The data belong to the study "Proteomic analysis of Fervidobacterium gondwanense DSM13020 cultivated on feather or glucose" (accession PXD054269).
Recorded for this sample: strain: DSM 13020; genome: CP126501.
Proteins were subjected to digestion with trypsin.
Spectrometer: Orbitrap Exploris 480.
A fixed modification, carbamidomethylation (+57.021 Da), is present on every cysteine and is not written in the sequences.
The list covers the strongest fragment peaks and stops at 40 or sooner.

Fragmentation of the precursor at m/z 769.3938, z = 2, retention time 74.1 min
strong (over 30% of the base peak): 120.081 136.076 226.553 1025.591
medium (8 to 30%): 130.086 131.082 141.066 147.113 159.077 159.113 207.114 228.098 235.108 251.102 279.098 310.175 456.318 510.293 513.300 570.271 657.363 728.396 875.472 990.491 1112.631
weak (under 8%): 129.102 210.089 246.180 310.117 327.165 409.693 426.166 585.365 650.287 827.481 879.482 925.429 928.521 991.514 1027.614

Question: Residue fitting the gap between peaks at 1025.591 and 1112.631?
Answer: The two peaks differ by 87.040; this matches serine (S), residue mass 87.032.

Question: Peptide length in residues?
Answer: 13 amino acid residues.

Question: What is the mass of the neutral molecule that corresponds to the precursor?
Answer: Take the m/z, subtract 1.00728, multiply what remains by 2, and you get 1536.773 Da.

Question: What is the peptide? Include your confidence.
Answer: YDFSPTLEEPIVK
Estimated probability: 99%
Other possibilities: n/a

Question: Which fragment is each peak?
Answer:
147.113,y1
246.180,y2
456.318,y4
585.365,y5
827.481,y7
928.521,y8
1025.591,y9
513.300,y9++
1112.631,y10
279.098,b2
426.166,b3
129.102,y1-H2O
130.086,y1-NH3
251.102,a2
207.114,int FS-CO
235.108,int FS
120.081,immonium F
136.076,immonium Y

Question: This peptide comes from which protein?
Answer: Superoxide reductase (SAMN02745226_01394, A0A1M7SZK6), residues 73 to 85.

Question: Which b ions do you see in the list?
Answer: b2 and b3.